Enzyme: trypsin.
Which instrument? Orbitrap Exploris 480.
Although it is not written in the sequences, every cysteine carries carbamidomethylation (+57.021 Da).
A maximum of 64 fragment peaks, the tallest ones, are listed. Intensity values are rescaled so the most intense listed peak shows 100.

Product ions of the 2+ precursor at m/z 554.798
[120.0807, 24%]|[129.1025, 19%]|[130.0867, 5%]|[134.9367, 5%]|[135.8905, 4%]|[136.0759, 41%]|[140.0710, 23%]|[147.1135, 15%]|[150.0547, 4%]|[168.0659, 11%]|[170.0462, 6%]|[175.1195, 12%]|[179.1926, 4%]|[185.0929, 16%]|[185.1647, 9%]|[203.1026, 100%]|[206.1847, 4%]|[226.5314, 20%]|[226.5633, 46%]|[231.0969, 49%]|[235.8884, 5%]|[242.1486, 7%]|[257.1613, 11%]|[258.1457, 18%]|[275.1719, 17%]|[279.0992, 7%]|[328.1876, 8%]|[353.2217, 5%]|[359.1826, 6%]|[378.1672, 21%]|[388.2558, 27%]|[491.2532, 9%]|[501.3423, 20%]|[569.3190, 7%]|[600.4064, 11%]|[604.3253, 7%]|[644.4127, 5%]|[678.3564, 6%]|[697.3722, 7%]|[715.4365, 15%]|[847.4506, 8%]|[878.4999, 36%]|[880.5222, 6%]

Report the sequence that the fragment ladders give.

Precursor (2+) at m/z 554.798: neutral mass 1107.581 Da.

From a start of water plus a proton (19.018), the y ions read from the C-terminal end:
y1 147.1135: +128.0957 = K
y2 275.1719: +128.0584 = Q
y3 388.2558: +113.0839 = L/I
y4 501.3423: +113.0865 = L/I
y5 600.4064: +99.0641 = V
y6 715.4365: +115.0301 = D
y7 878.4999: +163.0634 = Y
From the last y ion up to MH+: 230.09 = maybe E + T; order not shown

Result: [230.09]YDVLLQK, incomplete where a mass is shown. Any L could be I.

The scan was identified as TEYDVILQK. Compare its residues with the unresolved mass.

230.09: TE, 230.090 by calculation
The peptide's calculated mass is 1107.581 Da.

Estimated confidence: confident
Marked peaks: 203.1026: a2 | 231.0969: b2 | 136.0759: immonium Y | 878.4999: y7 | 388.2558: y3 | 378.1672: int. YDV | 501.3423: y4 | 129.1025: y1-H2O | 258.1457: y2-NH3 | 275.1719: y2 | 715.4365: y6 | 147.1135: y1 | 600.4064: y5 | 257.1613: y2-H2O | 491.2532: int. YDVI | 328.1876: int. DVI | 279.0992: int. YD | 242.1486: int. LQ | 130.0867: y1-NH3